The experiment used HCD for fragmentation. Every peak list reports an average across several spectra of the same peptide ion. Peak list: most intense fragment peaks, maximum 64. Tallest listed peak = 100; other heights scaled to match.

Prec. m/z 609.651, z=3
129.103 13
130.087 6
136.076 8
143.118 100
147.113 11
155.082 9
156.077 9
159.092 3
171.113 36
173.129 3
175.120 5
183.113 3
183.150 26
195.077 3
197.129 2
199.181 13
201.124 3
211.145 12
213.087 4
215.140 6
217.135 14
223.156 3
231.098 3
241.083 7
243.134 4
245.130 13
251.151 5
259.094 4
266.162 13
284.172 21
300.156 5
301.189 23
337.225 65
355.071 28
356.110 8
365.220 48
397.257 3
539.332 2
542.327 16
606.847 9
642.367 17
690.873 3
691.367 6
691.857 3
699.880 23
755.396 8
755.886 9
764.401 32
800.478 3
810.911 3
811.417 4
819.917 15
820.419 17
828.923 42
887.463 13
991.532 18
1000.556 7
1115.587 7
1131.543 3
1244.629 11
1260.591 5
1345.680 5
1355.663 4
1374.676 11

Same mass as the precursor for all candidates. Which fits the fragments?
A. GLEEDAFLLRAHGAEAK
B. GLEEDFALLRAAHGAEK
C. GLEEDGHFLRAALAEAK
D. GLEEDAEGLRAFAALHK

It's D: GLEEDAEGLRAFAALHK. Match counts for b and y ions: 8 for A, 7 for B, 8 for C and 12 for D.

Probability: 99%
Peak identities: 147.113 = y1+, 284.172 = y2+, 397.257 = y3+, 539.332 = y5+, 542.327 = y10++, 606.847 = y11++, 642.367 = y12++, 699.880 = y13++, 764.401 = y14++, 828.923 = y15++, 171.113 = b2+, 300.156 = b3+, 129.103 = y1-H2O+, 130.087 = y1-NH3+, 266.162 = y2-H2O+, 690.873 = y13-H2O++, 691.367 = y13-NH3++, 755.396 = y14-H2O++, 755.886 = y14-NH3++, 819.917 = y15-H2O++, 143.118 = a2+, 215.140 = int LE-CO, 223.156 = int LH-CO, 231.098 = int EE-CO, 241.083 = int EE-H2O, 243.134 = int LE, 251.151 = int LH, 259.094 = int EE, 691.857 = y13-NH3++ isotope, 820.419 = y15-H2O++ isotope